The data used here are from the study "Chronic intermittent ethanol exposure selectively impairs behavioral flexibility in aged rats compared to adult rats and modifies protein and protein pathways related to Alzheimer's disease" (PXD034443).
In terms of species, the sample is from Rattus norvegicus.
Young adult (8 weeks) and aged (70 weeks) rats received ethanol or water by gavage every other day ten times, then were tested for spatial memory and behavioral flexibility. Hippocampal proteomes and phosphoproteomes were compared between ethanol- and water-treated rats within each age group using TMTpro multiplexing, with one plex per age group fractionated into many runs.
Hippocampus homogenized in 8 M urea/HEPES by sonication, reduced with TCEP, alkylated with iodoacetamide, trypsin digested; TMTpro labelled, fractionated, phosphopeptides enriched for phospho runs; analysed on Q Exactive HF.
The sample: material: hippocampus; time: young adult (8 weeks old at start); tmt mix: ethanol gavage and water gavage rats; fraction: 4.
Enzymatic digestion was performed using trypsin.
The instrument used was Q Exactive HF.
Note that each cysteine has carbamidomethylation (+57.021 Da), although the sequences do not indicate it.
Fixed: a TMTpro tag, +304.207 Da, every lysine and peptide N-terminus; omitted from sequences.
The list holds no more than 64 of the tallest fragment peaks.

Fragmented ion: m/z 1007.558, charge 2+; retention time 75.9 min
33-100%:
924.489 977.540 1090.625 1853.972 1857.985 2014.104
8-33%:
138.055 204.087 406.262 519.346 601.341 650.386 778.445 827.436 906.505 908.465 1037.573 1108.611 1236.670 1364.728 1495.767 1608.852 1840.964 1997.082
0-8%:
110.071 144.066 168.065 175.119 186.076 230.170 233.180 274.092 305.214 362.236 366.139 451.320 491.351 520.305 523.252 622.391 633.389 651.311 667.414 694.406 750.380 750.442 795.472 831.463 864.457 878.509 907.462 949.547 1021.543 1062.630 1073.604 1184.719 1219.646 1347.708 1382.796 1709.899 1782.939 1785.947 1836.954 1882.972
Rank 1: TLMQQALPPEAQQVR
Confidence: 0.99
Could also be: none close
Modified residues: only the fixed ones
Formula: C81[13C]7H149N23[15N]2O26S
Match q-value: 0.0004
From protein: Golgi associated, gamma adaptin ear containing, ARF binding protein 1 (Gga1, A0A8I6GLY6)
Species: Rattus norvegicus
Annotated peaks:
y1 175.12
tag ion 305.21
b1 406.26
a2 491.35
b2 519.35
internal PPEAQ 523.25
y5 601.34
a3 622.39
b3 650.39
internal PPEAQQ 651.31
b4 778.45
y7 827.44
a5 878.51
b5 906.51
y8-NH3 907.46
y8-NH3+i 908.47
y8 924.49
a6 949.55
b6 977.54
y9 1037.57
a7 1062.63
b7-NH3 1073.60
b7 1090.63
y10 1108.61
y11-NH3 1219.65
y11 1236.67
y12-NH3 1347.71
y12 1364.73
y13 1495.77
y14 1608.85
p 2014.10